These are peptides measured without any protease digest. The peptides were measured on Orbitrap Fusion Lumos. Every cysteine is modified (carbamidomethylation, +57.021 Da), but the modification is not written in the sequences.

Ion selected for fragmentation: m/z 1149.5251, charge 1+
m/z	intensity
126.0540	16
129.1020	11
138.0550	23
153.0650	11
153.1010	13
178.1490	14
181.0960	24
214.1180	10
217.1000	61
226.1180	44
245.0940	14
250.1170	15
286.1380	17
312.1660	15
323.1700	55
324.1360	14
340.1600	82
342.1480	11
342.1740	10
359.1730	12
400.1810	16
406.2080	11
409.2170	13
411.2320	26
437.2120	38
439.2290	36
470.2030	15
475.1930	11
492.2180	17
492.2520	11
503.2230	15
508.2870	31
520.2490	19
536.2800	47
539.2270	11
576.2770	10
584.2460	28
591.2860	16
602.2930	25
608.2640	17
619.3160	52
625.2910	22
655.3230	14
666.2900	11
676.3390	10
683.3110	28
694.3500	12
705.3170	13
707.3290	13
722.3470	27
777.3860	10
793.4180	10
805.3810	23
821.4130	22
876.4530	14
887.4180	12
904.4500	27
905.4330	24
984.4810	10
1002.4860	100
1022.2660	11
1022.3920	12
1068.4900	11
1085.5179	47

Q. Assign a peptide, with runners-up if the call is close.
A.
1. M[Oxidation]PPQNVGEVY | 99%

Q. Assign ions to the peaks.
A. 181.0960 b2-CH4SO; 217.1000 a2; 245.0940 b2; 286.1380 int(VGE); 323.1700 int(PPQ); 340.1600 int(PQN); 342.1480 b3; 342.1740 int(QNV); 400.1810 int(NVGE); 406.2080 b4-CH4SO; 437.2120 int(PPQN); 439.2290 int(PQNV); 470.2030 b4; 520.2490 b5-CH4SO; 536.2800 int(PPQNV); 584.2460 b5; 619.3160 b6-CH4SO; 625.2910 int(PQNVGE); 655.3230 a6; 666.2900 b6-NH3; 676.3390 b7-CH4SO; 683.3110 b6; 805.3810 b8-CH4SO; 887.4180 y8-H2O; 904.4500 b9-CH4SO; 905.4330 y8; 984.4810 y9-H2O; 1002.4860 y9; 1085.5179 precursor-CH4SO